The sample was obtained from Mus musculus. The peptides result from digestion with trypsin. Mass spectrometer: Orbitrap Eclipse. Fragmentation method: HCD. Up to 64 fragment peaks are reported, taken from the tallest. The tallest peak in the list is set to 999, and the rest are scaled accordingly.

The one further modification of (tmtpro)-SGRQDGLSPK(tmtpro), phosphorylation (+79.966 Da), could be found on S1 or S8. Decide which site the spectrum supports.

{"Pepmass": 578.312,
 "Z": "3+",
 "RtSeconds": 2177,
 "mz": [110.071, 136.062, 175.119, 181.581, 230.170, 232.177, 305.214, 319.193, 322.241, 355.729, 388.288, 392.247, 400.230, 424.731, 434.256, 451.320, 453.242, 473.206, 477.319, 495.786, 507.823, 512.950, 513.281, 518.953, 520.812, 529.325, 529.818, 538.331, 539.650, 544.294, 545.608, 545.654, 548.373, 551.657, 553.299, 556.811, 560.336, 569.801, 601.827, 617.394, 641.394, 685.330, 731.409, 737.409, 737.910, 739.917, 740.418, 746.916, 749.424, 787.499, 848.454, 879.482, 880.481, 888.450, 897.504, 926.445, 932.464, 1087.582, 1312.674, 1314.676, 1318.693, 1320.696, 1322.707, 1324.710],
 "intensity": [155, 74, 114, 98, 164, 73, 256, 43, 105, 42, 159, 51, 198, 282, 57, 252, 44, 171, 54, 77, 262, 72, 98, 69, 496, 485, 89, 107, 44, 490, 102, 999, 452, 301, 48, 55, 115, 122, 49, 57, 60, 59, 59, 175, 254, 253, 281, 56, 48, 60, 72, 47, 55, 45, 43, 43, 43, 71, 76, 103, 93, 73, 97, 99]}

The ions b1 at 392.247, b5^2+ at 424.731 and b5 at 848.454 fit S8 and not S1. Result: site S8, (tmtpro)-SGRQDGLS(ph)PK(tmtpro).

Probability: 99%
Matched peaks: {"cleaved tag": 305.21, "b1": 392.25, "b5^2+": 424.73, "y1": 451.32, "b6^2+": 453.24, "b8-98^2+": 544.29, "p-98^3+": 545.65, "y2": 548.37, "y3-98": 617.39, "y5-98": 787.50, "b5": 848.45, "b6-17": 888.45, "b8-98": 1087.58}